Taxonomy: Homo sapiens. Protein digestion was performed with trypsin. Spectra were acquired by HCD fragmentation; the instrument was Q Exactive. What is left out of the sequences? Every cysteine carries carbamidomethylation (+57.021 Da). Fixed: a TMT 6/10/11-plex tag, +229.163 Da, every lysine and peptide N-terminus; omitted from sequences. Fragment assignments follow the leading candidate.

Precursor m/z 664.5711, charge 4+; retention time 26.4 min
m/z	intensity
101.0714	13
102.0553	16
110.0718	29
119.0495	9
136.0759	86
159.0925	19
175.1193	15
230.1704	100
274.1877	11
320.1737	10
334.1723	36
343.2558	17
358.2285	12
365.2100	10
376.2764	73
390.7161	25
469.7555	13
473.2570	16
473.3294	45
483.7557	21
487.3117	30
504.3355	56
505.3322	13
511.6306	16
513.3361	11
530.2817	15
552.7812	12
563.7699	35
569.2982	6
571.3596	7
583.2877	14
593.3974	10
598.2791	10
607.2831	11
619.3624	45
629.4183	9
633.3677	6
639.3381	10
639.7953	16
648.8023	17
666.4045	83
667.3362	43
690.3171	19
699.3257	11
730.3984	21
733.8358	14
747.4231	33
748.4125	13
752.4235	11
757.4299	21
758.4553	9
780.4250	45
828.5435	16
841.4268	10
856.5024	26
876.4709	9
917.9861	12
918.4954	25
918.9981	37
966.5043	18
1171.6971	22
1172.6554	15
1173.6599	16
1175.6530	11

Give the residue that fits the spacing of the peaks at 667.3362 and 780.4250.
The residue mass of leucine or isoleucine (L/I) is 113.0841, which matches the gap of 113.0888.

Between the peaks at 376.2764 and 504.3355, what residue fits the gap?
The gap equals 128.0591 and corresponds to glutamine (Q), which has a residue mass of 128.0586.

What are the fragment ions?
376.2764 y1, 504.3355 y2, 619.3624 y3, 747.4231 y4, 876.4709 y5, 358.2285 b1, 473.2570 b2, 530.2817 b3, 667.3362 b4, 334.1723 b4 2+, 780.4250 b5, 390.7161 b5 2+, 966.5043 b6, 483.7557 b6 2+, 563.7699 b7 2+, 607.2831 b8 2+, 487.3117 y2-NH3, 730.3984 y4-NH3, 365.2100 y4-H2O 2+, 598.2791 b8-H2O 2+, 648.8023 b9-H2O 2+, 699.3257 b10-H2O 2+, 639.3381 a4, 752.4235 a5, 101.0714 imm Q, 102.0553 imm E, 110.0718 imm H, 136.0759 imm Y, 159.0925 imm W, 230.1704 whole tag

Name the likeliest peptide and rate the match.
QDGHLWCSTTSNYEQDQK - 99%

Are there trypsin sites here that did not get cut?
None.